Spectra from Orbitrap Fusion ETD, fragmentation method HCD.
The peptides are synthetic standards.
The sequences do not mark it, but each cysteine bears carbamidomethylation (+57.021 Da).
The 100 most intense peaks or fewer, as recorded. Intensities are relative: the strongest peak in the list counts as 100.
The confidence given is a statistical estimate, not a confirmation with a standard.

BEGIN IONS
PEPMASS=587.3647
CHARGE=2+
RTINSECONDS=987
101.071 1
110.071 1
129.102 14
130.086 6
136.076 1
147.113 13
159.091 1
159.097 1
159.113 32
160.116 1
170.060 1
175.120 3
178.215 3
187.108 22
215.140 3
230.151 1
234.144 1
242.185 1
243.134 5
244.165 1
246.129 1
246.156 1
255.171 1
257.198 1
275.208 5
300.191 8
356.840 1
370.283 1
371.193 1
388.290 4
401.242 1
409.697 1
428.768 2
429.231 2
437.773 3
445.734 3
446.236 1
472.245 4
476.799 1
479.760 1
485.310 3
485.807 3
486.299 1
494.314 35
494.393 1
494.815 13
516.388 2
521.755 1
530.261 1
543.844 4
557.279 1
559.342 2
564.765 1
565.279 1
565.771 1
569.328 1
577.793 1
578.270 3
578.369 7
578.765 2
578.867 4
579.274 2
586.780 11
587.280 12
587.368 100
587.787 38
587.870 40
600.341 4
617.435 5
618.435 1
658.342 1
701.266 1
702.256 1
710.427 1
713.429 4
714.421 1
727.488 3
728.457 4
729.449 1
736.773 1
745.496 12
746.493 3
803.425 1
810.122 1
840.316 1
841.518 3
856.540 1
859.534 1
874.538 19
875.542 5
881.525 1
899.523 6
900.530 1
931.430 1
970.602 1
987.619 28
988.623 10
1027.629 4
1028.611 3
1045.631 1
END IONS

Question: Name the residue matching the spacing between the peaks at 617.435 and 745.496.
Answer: Gap: 128.061 | Match: glutamine (Q) | Residue mass: 128.059

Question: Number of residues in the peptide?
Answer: A total of 10 residues.

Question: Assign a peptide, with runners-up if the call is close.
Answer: SVLEQTKLKK (secure)

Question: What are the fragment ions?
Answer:
147.113: y1
275.208: y2
388.290: y3
516.388: y4
617.435: y5
745.496: y6
874.538: y7
437.773: y7^2+
987.619: y8
494.314: y8^2+
543.844: y9^2+
187.108: b2
300.191: b3
429.231: b4
658.342: b6
899.523: b8
1027.629: b9
129.102: y1-18
130.086: y1-17
257.198: y2-18
370.283: y3-18
727.488: y6-18
428.768: y7-18^2+
970.602: y8-17
485.310: y8-18^2+
159.113: a2
401.242: a4
587.368: prec^2+
215.140: internal-LE-28
230.151: internal-TK
242.185: internal-KL
243.134: internal-LE
371.193: internal-LEQ
472.245: internal-LEQT
101.071: Imm-Q
160.116: a2 isotope
485.807: y8-18^2+ isotope
494.815: y8^2+ isotope
587.870: prec^2+ isotope
618.435: y5 isotope
746.493: y6 isotope
875.542: y7 isotope
900.530: b8 isotope
988.623: y8 isotope